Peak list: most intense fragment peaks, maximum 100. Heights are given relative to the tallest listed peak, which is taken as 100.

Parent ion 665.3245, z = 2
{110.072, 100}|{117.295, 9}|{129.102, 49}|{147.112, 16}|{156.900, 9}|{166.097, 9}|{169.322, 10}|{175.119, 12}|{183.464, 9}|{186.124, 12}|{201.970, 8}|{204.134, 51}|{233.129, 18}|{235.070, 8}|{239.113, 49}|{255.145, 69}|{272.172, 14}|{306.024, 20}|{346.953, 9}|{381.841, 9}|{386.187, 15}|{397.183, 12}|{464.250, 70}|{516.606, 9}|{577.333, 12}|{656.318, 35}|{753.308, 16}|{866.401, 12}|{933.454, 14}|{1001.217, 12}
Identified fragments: 147.112 is y1 +K | 204.134 is y2 +G | 464.250 is y4 +PY | 577.333 is y5 +I | 239.113 is b2 +HT | 397.183 is b4 +GT | 753.308 is b8 | 866.401 is b9 +I | 129.102 is y1-H2O | 186.124 is y2-H2O | 656.318 is prec-H2O^2+ | 110.072 is Imm-H
Peptide: HTGTPSGDIPYGK
Estimated confidence: confident
Molecular formula: C58H88N16O20; Calculated mass: 1328.6361 Da; Precursor error: -1.2 ppm; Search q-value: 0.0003; From protein: Complement receptor type 1 (CR1, P17927); Residues: 1332-1344; Species: Homo sapiens; Measured neutral mass: 1328.634 Da; Residues whose order the peaks leave open: H1-T2, G3-T4, P5-D8, P10-Y11

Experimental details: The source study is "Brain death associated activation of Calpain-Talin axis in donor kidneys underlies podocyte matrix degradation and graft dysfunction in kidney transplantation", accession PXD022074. The analysed material came from Homo sapiens. Conditions of this sample: run type: fraction series; material: kidney cortex biopsy, pooled; fraction: gel slice 04. Proteolytic enzyme: trypsin. The experiment used Q Exactive HF as its mass spectrometer.